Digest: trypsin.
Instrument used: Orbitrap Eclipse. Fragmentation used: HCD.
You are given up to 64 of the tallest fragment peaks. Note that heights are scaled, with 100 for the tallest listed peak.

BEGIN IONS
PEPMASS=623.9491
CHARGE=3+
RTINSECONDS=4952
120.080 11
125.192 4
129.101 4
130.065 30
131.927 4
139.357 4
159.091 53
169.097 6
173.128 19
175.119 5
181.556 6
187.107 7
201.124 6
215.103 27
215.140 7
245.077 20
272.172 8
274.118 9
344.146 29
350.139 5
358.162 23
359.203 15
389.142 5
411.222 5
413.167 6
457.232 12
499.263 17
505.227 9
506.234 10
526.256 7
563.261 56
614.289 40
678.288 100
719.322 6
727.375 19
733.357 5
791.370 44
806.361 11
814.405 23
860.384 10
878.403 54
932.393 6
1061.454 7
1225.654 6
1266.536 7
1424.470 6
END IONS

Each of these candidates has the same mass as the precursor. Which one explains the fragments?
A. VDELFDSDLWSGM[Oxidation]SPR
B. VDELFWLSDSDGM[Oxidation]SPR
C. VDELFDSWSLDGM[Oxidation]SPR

Answer: C
The b and y ions that match come to 11 for A, 10 for B and 14 for C.

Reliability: 99%
Matched peaks: 175.119 y1, 272.172 y2, 359.203 y3, 506.234 y4, 563.261 y5, 678.288 y6, 791.370 y7, 878.403 y8, 1266.536 y11, 215.103 b2, 344.146 b3, 457.232 b4, 719.322 b6, 806.361 b7, 499.263 y5-CH4SO, 614.289 y6-CH4SO, 727.375 y7-CH4SO, 814.405 y8-CH4SO, 860.384 y8-H2O, 1061.454 b9-H2O, 187.107 a2, 173.128 int. SL-CO, 201.124 int. SL, 245.077 int. DE, 274.118 int. SW, 358.162 int. DEL, 505.227 int. DELF, 120.080 Imm-F, 159.091 Imm-W